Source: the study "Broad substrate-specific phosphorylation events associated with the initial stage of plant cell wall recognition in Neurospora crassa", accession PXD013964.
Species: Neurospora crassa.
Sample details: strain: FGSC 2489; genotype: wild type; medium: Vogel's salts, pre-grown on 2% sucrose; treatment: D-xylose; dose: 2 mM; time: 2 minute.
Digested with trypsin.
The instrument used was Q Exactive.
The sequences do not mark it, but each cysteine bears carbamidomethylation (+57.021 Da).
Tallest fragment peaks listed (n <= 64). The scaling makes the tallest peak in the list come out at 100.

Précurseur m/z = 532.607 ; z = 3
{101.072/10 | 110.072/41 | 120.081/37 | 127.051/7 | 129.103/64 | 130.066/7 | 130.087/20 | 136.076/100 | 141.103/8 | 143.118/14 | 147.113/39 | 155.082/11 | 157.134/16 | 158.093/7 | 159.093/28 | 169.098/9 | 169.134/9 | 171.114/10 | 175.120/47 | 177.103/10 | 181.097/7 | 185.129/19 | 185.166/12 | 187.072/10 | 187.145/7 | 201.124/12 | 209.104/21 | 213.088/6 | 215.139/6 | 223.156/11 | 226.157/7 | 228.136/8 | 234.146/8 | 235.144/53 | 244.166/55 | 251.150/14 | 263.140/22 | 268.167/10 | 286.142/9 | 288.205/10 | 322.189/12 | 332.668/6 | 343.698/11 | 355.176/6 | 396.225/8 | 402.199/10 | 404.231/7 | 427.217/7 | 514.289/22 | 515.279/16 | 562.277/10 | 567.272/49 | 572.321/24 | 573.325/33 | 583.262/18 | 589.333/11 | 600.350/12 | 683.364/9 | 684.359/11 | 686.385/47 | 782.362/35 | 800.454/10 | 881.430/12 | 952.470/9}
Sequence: AHIMNPM[+15.9949]VPGLQGSK (98%)
PTMs: oxidation on M7 | Theoretical neutral mass: 1594.7960 Da | Intensity explained: 32% | Bonds covered: 8 of 14 | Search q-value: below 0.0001 | Source protein: Tyrosine--tRNA ligase (NCU07755, Q7S1S3) | Protein positions: 228-242 | Taxon: Neurospora crassa | Residues the ladder does not order: A1-H2, M4-N5, M7-V8, G10-G13
Labelled peaks: {"129.103": "y1-H2O", "567.272": "b5", "686.385": "y7", "110.072": "immonium H", "147.113": "y1", "209.104": "b2", "130.087": "y1-NH3", "515.279": "y10++", "322.189": "b3", "343.698": "y7++", "589.333": "y6", "402.199": "y4-NH3", "101.072": "immonium Q", "268.167": "int. PGL", "396.225": "int. PGLQ", "234.146": "y2", "332.668": "b6++"}